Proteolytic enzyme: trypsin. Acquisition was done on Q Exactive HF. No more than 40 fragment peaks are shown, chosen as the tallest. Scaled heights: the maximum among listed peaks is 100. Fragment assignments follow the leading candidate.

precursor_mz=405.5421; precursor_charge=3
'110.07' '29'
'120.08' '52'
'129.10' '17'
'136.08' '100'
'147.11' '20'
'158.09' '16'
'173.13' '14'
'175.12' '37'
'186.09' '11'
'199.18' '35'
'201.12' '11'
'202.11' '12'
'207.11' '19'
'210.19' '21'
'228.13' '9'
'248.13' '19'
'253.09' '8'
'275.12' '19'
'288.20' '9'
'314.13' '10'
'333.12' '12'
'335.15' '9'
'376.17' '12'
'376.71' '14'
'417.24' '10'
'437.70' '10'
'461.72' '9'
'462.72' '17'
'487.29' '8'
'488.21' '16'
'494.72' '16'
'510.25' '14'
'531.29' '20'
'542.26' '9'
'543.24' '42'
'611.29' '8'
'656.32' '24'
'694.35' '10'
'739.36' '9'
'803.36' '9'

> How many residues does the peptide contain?
A total of 10 residues.

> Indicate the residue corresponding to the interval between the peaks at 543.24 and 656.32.
gap=113.08; residue=leucine or isoleucine (L/I); residue mass=113.08

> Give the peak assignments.
175.12 y1 +R, 335.15 y2 +C[Carbamidomethyl], 543.24 y4 +HA, 656.32 y5 +L, 803.36 y6 +M[Oxidation], 437.70 y7++ +A, 494.72 y8++ +N, 158.09 y1-NH3, 739.36 y6-CH4SO, 462.72 y8-CH4SO++, 542.26 b5-NH3, 199.18 a2, 333.12 int. NAM[Oxidation], 110.07 H immonium

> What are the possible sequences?
IINAM[Oxidation]LHAC[Carbamidomethyl]R (firm)

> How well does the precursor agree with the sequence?
m/z (calc) = 405.5426; error = -1.2 ppm.